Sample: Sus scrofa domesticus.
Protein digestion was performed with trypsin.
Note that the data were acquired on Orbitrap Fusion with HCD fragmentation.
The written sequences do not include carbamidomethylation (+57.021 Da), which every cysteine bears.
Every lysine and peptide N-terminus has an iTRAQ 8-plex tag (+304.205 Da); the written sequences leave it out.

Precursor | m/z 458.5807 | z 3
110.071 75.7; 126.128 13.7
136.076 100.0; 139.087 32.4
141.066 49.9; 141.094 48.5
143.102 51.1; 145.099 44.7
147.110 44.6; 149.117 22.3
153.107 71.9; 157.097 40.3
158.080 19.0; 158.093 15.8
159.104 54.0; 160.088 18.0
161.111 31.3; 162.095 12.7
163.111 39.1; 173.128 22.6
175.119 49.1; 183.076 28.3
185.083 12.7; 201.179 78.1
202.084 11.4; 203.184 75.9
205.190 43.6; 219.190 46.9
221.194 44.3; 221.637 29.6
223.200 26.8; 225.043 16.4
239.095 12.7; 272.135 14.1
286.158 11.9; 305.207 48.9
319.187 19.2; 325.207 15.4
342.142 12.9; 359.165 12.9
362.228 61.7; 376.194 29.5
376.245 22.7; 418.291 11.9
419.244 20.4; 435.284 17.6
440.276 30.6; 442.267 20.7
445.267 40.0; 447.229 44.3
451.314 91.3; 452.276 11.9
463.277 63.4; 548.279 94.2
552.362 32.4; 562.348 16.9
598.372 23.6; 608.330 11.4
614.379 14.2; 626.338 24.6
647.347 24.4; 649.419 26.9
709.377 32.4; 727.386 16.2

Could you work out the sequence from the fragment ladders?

Charge 3+ and m/z 458.5807 put the neutral mass of the precursor at 1372.720 Da.

y ladder from the C-terminus, baseline water + proton = 19.018:
y1 175.119: +156.101 = R
y3 376.194: +201.075 = maybe N + S; order not shown
y4 447.229: +71.035 = A
y5 548.279: +101.050 = T
y6 647.347: +99.068 = V
From the final y ion to the whole peptide (MH+): 726.38 = a gap that this step does not resolve

b fragments, read from the N-terminus, starting with one proton (1.007):
b1 362.228: +361.221 = G with the terminal +304.21
b2 463.277: +101.049 = T
b3 626.338: +163.061 = Y
b4 727.386: +101.048 = T

These singly charged ions give only part of the sequence: GTYTVTA(201.075 Da)R.

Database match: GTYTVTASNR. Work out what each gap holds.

SN accounts for the 201.075 gap (calc. 201.075).
Calculated mass 1372.725 Da; observed 1372.720 Da.

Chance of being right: 99%
What each peak is: 175.119 (y1+); 376.194 (y3+); 447.229 (y4+); 548.279 (y5+); 647.347 (y6+); 362.228 (b1+); 463.277 (b2+); 626.338 (b3+); 727.386 (b4+); 158.093 (y1-NH3+); 272.135 (y2-NH3+); 359.165 (y3-NH3+); 445.267 (b2-H2O+); 608.330 (b3-H2O+); 709.377 (b4-H2O+); 435.284 (a2+); 136.076 (Y immonium)